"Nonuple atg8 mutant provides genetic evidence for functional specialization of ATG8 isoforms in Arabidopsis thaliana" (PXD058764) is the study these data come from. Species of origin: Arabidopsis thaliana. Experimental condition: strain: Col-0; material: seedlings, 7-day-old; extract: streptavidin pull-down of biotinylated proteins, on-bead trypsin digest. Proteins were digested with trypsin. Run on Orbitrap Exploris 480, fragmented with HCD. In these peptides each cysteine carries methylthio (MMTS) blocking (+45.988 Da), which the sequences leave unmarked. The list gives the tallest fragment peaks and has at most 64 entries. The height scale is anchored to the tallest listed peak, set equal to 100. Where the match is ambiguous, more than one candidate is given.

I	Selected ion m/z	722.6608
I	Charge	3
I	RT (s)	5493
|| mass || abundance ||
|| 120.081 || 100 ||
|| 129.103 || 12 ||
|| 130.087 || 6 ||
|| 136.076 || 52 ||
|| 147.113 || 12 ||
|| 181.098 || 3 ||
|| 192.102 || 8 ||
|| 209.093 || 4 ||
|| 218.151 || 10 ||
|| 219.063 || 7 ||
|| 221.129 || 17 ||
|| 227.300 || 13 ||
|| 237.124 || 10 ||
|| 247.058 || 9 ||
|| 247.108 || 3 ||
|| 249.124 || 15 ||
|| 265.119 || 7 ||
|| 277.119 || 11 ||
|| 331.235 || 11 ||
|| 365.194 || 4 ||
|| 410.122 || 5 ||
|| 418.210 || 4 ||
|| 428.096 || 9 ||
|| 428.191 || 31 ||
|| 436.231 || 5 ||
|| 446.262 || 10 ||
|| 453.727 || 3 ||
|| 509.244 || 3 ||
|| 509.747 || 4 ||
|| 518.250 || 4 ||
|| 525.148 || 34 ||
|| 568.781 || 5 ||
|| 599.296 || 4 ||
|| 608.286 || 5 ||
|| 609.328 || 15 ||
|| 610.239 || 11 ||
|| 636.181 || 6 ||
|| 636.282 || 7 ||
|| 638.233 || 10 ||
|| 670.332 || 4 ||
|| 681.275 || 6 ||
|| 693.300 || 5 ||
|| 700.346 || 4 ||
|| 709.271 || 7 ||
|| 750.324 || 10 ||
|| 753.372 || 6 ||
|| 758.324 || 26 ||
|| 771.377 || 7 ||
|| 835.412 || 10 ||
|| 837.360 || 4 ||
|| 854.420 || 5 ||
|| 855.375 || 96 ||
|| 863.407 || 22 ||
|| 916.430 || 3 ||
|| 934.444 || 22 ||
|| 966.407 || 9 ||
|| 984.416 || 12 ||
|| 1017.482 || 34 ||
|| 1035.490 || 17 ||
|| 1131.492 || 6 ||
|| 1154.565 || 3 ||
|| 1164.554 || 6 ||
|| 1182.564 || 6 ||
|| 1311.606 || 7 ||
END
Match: YTYAHGGLATFEPCYDLAK - 99%
Modified residues: only the fixed ones | Calculated mass: 2164.9598 Da | Precursor mass error: +0.4 ppm | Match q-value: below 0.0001
Peak annotations: 120.081 is Imm-F, 129.103 is y1-H2O+, 130.087 is y1-NH3+, 136.076 is Imm-Y, 147.113 is y1+, 218.151 is y2+, 219.063 is PC-CO internal, 221.129 is TF-CO internal, 237.124 is a2+, 247.058 is PC internal, 247.108 is b2-H2O+, 249.124 is TF internal, 265.119 is b2+, 277.119 is FE internal, 331.235 is y3+, 365.194 is HGGL internal, 410.122 is PCY internal, 428.096 is CYD internal, 428.191 is y7++, 446.262 is y4+, 509.244 is b10-H2O++, 509.747 is b10-H2O++ isotope, 518.250 is b10++, 525.148 is PCYD internal, 608.286 is a5+, 609.328 is y5+, 636.282 is b5+, 638.233 is PCYDL internal, 693.300 is b6+, 709.271 is PCYDLA internal, 750.324 is b7+, 758.324 is y6+, 835.412 is a8+, 837.360 is y7-H2O+, 855.375 is y7+, 863.407 is b8+, 916.430 is b9-H2O+, 934.444 is b9+, 966.407 is y8-H2O+, 984.416 is y8+, 1017.482 is b10-H2O+, 1035.490 is b10+, 1131.492 is y9+, 1154.565 is a11+, 1164.554 is b11-H2O+, 1182.564 is b11+, 1311.606 is b12+